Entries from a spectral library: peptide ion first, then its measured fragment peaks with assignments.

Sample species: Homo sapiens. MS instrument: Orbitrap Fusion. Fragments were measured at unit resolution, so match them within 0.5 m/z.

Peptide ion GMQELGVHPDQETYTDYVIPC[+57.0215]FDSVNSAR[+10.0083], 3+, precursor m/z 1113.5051
185.10 61 y1+
217.00 37
230.11 54
235.17 30
251.05 29
258.10 99
259.07 27
265.08 24
279.06 27
280.08 22
317.14 32 b3+
343.12 27 y3+
371.17 23
380.14 45
446.15 30 b4+
457.30 40 y4+
520.23 34
533.25 25
556.27 24 y5+
559.27 23 b5+
571.29 24
581.94 269 y10++
583.06 47
607.20 23
638.47 39
643.36 170 y6+
644.37 46 y6+ isotope
670.25 22
690.44 26
703.48 22
706.41 33
758.41 71 y7+
759.40 33 y7+ isotope
762.58 34
780.18 24
785.12 34
807.76 35
820.41 22
824.41 22
835.48 37
836.49 22
852.43 64 b8+
853.41 35 b8+ isotope
854.60 23
864.21 22
871.21 23
876.56 33
892.58 64
901.63 53
902.56 40
905.49 126 y8+
906.48 56 y8+ isotope
907.51 24
933.48 31
950.36 23
951.43 42
959.18 22
960.37 25
969.31 24
974.61 38
982.74 24
983.48 32
1064.55 29 b10+
1065.45 112 y9+
1066.47 66 y9+ isotope
1067.38 24
1071.52 39
1072.49 22
1088.55 26
1144.43 53
1145.50 56 y10-NH3+
1146.49 33 y10-NH3+ isotope
1161.57 55
1162.54 999 y10+
1163.53 727 y10+ isotope
1164.53 294
1165.48 56
1203.76 22
1243.50 53
1244.45 33
1275.66 189 y11+
1276.61 156 y11+ isotope
1277.59 57
1321.61 44 b12+
1322.57 27 b12+ isotope
1323.58 24
1349.59 25
1356.58 26
1374.62 57 y12+
1375.61 51 y12+ isotope
1376.63 30
1405.58 44
1422.59 34 b13+
1423.60 25 b13+ isotope
1467.73 22
1485.48 22
1565.65 25
1678.81 27
1801.71 27 b16+
1802.79 22 b16+ isotope
Confidence: 99%

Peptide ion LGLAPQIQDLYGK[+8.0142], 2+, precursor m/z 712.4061
129.11 65
130.09 76
136.11 190 imm. Y
137.12 203 y1-H2O+
143.09 123 a2+
155.14 127 y1+
157.09 79
159.03 96
169.09 103
171.06 327 b2+
173.05 83
175.08 122
185.13 147
187.04 66
197.13 144
198.13 71
199.14 75
201.10 86
212.10 222 y2+
213.13 60
215.10 62
223.09 82
226.11 363
227.07 85
228.07 176
235.08 59
237.10 63
239.15 178
242.09 226
243.04 80
244.11 61
251.11 58
256.09 95 a3+
283.22 65
284.16 598 b3+
285.14 116
297.10 60
310.13 76
311.14 64
327.18 190 a4+
339.23 188
340.18 71
355.17 142 b4+
356.21 63
357.18 119 y3-H2O+
375.20 209 y3+
384.22 64
385.15 68
448.20 72
454.16 71
467.26 147
468.19 72
470.23 67 y4-H2O+
484.20 59
488.28 136 y4+
500.30 60
506.46 62
520.26 68
526.99 126
534.67 82
535.45 574 y9++
536.32 80
538.25 60
564.29 81
565.25 68
570.83 77 y10++
572.07 66
575.29 63
582.30 215
583.22 91
588.28 99
589.29 63
603.32 118 y5+
688.43 88
695.34 137
696.37 68
701.30 74
702.40 65
731.32 174 y6+
732.31 85 y6+ isotope
784.28 85
785.41 70
838.42 58
844.43 324 y7+
845.36 134 y7+ isotope
858.36 95
925.47 60
948.49 104
955.47 100 y8-NH3+
972.54 148 y8+
973.50 65 y8+ isotope
1012.48 132
1013.46 117
1068.65 84
1069.52 999 y9+
1070.51 552 y9+ isotope
1075.56 72
1126.52 80
1140.49 118 y10+
1141.55 87 y10+ isotope
Confidence: 99%

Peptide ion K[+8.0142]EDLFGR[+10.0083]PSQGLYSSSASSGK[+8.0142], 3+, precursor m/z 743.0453
159.03 113
185.11 198
186.15 146
194.13 114
201.08 107
202.13 107
212.09 298 y2+
215.20 288
224.11 106
242.09 159
248.10 264 b2-H2O+ or b4++
252.11 162
266.13 125 b2+
270.10 124
287.09 141
299.20 384 y3+
363.15 145 b3-H2O+
368.24 136
378.17 171
381.16 144 b3+
386.18 317 y4+
396.19 155
401.11 136
423.37 105
484.14 126
484.92 112
493.16 159
494.21 132
497.28 583
498.25 128
508.49 108
514.33 150
525.24 109
529.29 105
541.32 107
542.32 148
544.37 134 y6+
545.96 876
574.54 138
600.59 106
613.32 201 y7-H2O+ or a5+
614.32 134
617.48 133 b11++
622.57 160
623.31 170 b5-H2O+
631.31 142 y7+
665.73 126
671.23 911
671.84 999
674.00 132
699.63 138
705.26 131
718.33 222 y8+
719.39 154
725.48 166
728.34 131
731.39 108
735.01 151
737.30 315 parent-H2O+++
773.35 161
782.41 205
793.77 132
794.46 256
813.30 108
839.53 113
867.57 517 y17++
868.53 165
881.39 258 y9+
888.53 104
896.47 116
923.81 212
924.63 344
925.44 122
943.47 185 b8-H2O+
968.50 132
972.57 179
981.64 806 y19++
982.52 363
985.44 284
986.43 131
989.44 109
993.46 343
994.40 194
1016.44 163
1037.26 216 b20++ or y20-H2O++
1038.13 127
1046.11 608 y20++
1047.09 325
1051.55 130 y11+
1056.50 111
1057.42 114
1081.48 121
1082.46 103
1090.51 275
1091.54 195
1147.47 259
1148.48 153
1170.55 120
1244.54 570
1245.49 340
Confidence: 99%

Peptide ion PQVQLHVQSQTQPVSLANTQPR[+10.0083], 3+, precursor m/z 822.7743
169.08 125
197.08 53
198.08 68 a2+
212.10 35
216.05 49
226.10 243 b2+
227.12 41
228.12 40
230.16 46
264.12 48 y2-H2O+
266.11 44
282.17 107 y2+
284.16 48
299.11 47
325.20 93 b3+
326.18 41
352.30 57
379.25 34
410.20 60 y3+
453.27 81 b4+
466.03 91 b8++
478.25 62
500.53 43
509.51 69
511.28 41 y4+
518.37 42
538.28 40
547.00 72
559.46 35
564.59 72
566.34 90 b5+
567.38 39 b5+ isotope
573.51 72
574.38 36
577.33 36
601.64 50
602.30 49
606.29 58
607.12 47
615.06 222 b11-H2O++
616.18 57
623.65 79
624.43 56
625.30 102 y5+
626.35 37 y5+ isotope
632.57 64
670.68 45
675.39 44
676.36 38
677.34 32
679.45 67
688.53 57
696.33 228 y6+
697.34 82 y6+ isotope
703.37 139 b6+
704.38 73 b6+ isotope
705.44 48
706.41 37
802.48 124 b7+
803.44 101
804.38 38
805.52 31
809.43 147 y7+
810.47 83 y7+ isotope
811.50 39
896.51 444 y8+
897.48 258 y8+ isotope
898.42 61
904.45 32
930.44 97 b8+
931.54 78
932.51 36
995.54 124 y9+
996.52 79 y9+ isotope
1017.63 38 b9+
1018.53 33
1074.55 38 y10-H2O+
1075.56 53 y10-NH3+
1091.57 39
1092.59 999 y10+
1093.56 765 y10+ isotope
1094.54 266
1095.52 51
1145.59 55 b10+
1146.56 53
1149.48 33
1203.60 54
1204.61 51
1220.59 71 y11+
1221.64 71
1228.59 59 b11-H2O+
1229.58 66
1246.63 34 b11+
1247.61 40
1321.62 50 y12+
1322.62 52 y12+ isotope
1358.63 34
1374.63 54 b12+
1375.64 83
1376.62 48
Confidence: 99%

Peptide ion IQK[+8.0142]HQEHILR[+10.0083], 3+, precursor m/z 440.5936
129.05 209
131.08 415
137.13 610
141.12 112
155.04 120
167.01 99
184.14 71
185.04 720 y1+
187.23 75
208.09 124
209.14 82
221.13 92
223.15 71
225.06 101 b2-NH3+
227.15 77
230.06 80
238.13 467
242.16 101 b2+
247.07 286
248.06 136
249.03 136
256.12 74
265.27 102
266.20 176
267.08 144
272.22 89
274.36 278
296.04 84
298.17 320 y2+
299.29 82
315.18 84
359.02 72
360.11 93
367.28 112
368.24 89
375.36 121
376.80 123
379.28 88
384.25 106
385.11 76
389.92 132
391.14 178
394.29 161
395.13 155
397.11 468
402.23 118
403.28 99
411.27 414 y3+
412.23 139 y3+ isotope
413.05 75
414.65 85
419.54 199
423.26 88
428.81 199
435.43 105
446.17 125
454.32 219
459.79 75
462.80 96
464.06 72
471.95 990 y7++
472.64 171
480.42 145
484.39 148
491.17 73
497.23 109 b4-H2O+
508.21 80
517.42 117
530.36 206
532.28 86
536.00 75
537.30 103
539.73 290 y8++
540.38 172
548.35 415 y4+
549.36 121 y4+ isotope
565.59 77
566.50 154
577.70 71
585.54 83
586.32 131
587.41 71
594.05 96
595.30 436
637.07 77
641.12 80
659.28 153
677.37 493 y5+
678.29 93 y5+ isotope
752.35 79
779.26 73
787.43 113
805.39 999 y6+
806.32 440 y6+ isotope
807.47 223
924.30 89
942.46 502 y7+
943.47 235 y7+ isotope
944.31 109
1034.50 85
Confidence: 99%

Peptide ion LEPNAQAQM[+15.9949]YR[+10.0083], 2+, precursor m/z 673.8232
129.07 437
130.07 153
136.03 267 imm. Y
137.08 651
143.08 266
155.09 321
167.02 321 y1-H2O+
171.12 135
173.09 130
175.02 176
184.12 366
185.08 371 y1+
187.12 170
195.04 135
201.16 228
212.09 999
213.11 200
215.09 780 a2+
216.09 136
226.05 138
234.11 144
242.14 131
243.04 334 b2+
252.13 207
283.10 707
284.11 153
285.12 191
286.11 141
300.16 196
316.09 154
323.13 180
334.11 189
346.11 161
348.17 263 y2+
349.20 144
355.15 148
383.25 155
394.13 253
403.19 134
411.19 215
429.21 211
431.19 179
441.30 372
465.21 206
495.19 227 y3+
501.09 135
503.52 178
512.08 270
520.89 541
531.30 134
544.45 335
552.65 747 y9++
553.31 379
559.27 400
580.25 173
581.26 132
607.24 148
609.36 132
610.36 197
611.36 191
616.36 402
617.23 187
623.26 429 y4+
624.29 152 y4+ isotope
629.54 132
630.33 541
631.29 170
638.22 142
642.26 132
646.51 146
664.50 238
665.40 234
694.27 691 y5+
695.27 329 y5+ isotope
758.37 563
784.43 154
805.32 142 y6-NH3+
819.48 157
822.34 606 y6+
823.35 232 y6+ isotope
829.40 720
830.29 267
881.42 634
882.37 233
893.41 842 y7+
894.35 259 y7+ isotope
903.54 153
943.40 569
944.32 200
952.54 162
954.35 130
990.39 166 y8-NH3+
1007.44 607 y8+
1008.44 195 y8+ isotope
1018.36 212
1040.45 973
1041.50 451
1080.42 134
1104.46 566 y9+
1105.47 369 y9+ isotope
Confidence: 99%